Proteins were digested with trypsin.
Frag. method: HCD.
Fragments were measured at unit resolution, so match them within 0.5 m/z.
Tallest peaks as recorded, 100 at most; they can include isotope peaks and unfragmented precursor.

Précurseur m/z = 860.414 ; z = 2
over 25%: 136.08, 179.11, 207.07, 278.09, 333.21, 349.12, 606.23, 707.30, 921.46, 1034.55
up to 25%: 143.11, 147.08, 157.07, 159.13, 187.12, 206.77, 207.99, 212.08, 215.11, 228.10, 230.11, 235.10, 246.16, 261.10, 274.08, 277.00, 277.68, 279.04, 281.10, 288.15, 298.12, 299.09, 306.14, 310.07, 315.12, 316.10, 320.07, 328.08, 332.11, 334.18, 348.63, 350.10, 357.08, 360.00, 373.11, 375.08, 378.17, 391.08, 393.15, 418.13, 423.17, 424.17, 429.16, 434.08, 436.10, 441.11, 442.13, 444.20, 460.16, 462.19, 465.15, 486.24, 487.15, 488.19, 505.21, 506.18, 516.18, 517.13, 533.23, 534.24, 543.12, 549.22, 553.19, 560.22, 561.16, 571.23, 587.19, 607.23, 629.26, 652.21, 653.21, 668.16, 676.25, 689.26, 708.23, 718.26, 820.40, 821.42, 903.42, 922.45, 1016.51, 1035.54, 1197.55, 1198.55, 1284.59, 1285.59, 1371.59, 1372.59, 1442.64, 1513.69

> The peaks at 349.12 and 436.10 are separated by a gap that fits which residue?
Difference 86.98, in line with serine (S) (residue mass 87.03).

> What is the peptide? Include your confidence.
[+43.0058]-YAASSYLTLTGSEWK, probability 0.90

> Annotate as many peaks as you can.
147.08 y1 | 333.21 y2 | 462.19 y3 | 549.22 y4 | 606.23 y5 | 707.30 y6 | 820.40 y7 | 921.46 y8 | 1034.55 y9 | 1197.55 y10 | 1284.59 y11 | 1371.59 y12 | 1442.64 y13 | 1513.69 y14 | 207.07 b1 | 278.09 b2 | 349.12 b3 | 436.10 b4 | 315.12 y2-18 | 316.10 y2-17 | 444.20 y3-18 | 689.26 y6-18 | 903.42 y8-18 | 1016.51 y9-18 | 418.13 b4-18 | 505.21 b5-18 | 668.16 b6-18 | 179.11 a1 | 136.08 imm(Y) | 159.13 imm(W) | 350.10 b3 iso1 | 607.23 y5 iso1 | 708.23 y6 iso1 | 821.42 y7 iso1 | 922.45 y8 iso1 | 1035.54 y9 iso1 | 1198.55 y10 iso1 | 1285.59 y11 iso1 | 1372.59 y12 iso1

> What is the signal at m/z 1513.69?
For m/z 1513.69, the assignment is y14: the last 14 residues (AASSYLTLTGSEWK), charge 1+.

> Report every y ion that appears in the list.
y1, y2, y3, y4, y5, y6, y7, y8, y9, y10, y11, y12, y13 and y14.

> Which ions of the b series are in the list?
b1, b2, b3 and b4.

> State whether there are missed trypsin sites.
No missed cleavages.